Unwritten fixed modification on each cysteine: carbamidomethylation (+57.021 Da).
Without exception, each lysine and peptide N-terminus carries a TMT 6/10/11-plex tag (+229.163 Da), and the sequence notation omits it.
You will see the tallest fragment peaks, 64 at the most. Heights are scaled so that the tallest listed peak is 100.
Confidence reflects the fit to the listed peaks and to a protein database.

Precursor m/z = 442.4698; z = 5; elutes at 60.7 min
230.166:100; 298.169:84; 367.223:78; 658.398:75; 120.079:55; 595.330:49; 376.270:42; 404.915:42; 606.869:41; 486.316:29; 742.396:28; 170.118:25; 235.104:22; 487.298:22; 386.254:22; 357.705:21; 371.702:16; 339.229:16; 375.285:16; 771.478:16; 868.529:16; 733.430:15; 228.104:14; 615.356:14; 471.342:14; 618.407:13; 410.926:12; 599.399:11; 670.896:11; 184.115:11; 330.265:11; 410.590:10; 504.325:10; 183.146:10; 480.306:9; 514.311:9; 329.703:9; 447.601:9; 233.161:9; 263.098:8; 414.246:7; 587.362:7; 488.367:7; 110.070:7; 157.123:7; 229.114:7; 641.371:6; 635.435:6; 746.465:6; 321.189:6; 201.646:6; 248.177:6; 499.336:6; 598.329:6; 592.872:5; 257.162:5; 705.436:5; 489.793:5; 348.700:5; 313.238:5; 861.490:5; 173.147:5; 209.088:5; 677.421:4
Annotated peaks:
m/z 376.270: y1 +K
m/z 504.325: y2 +Q
m/z 587.362: y3 +T[-18.0106]
m/z 658.398: y4 +A
m/z 329.703: y4++
m/z 771.478: y5 +L
m/z 868.529: y6 +P
m/z 677.421: y8++ +KQ
m/z 367.223: b1 +H
m/z 184.115: b1++
m/z 480.306: b2 +L
m/z 595.330: b3 +D
m/z 298.169: b3++
m/z 742.396: b4 +F
m/z 371.702: b4++
m/z 606.869: b6++ +LK
m/z 404.915: b6+++
m/z 670.896: b7++ +Q
m/z 447.601: b7+++
m/z 486.316: y2-H2O
m/z 487.298: y2-NH3
m/z 641.371: y4-NH3
m/z 321.189: y4-NH3++
m/z 489.793: y7-H2O++
m/z 339.229: a1
m/z 229.114: internal LD
m/z 235.104: internal DF-CO
m/z 263.098: internal DF
m/z 471.342: internal LK
m/z 599.399: internal LKQ
m/z 618.407: internal FLK
m/z 733.430: internal DFLK
m/z 746.465: internal FLKQ
m/z 110.070: Imm-H
m/z 120.079: Imm-F
m/z 230.166: intact tag
ID: HLDFLKQPLAT[-18.0106]QK
Estimated confidence: 90%
PTMs: dehydration on T11; Calculated monoisotopic mass: 2207.3399 Da; Intensity explained: 77%; Bond coverage: 12 of 12; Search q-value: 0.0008; Protein match: Microtubule-associated protein 1B (Map1b, P14873); Position in protein: 507-519; Taxon: Mus musculus; Neutral mass: 2207.313 Da; Order not fixed by the main ion series: none

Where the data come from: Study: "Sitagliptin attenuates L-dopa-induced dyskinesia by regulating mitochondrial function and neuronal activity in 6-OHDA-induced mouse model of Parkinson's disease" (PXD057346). Taxonomy: Mus musculus. Sample conditions: run type: fraction series; material: striatum; mixed conditions: vehicle + L-dopa and sitagliptin + L-dopa; fraction: fraction 05. Digested with trypsin. Instrument used: Orbitrap Exploris 240. Fragmentation used: HCD.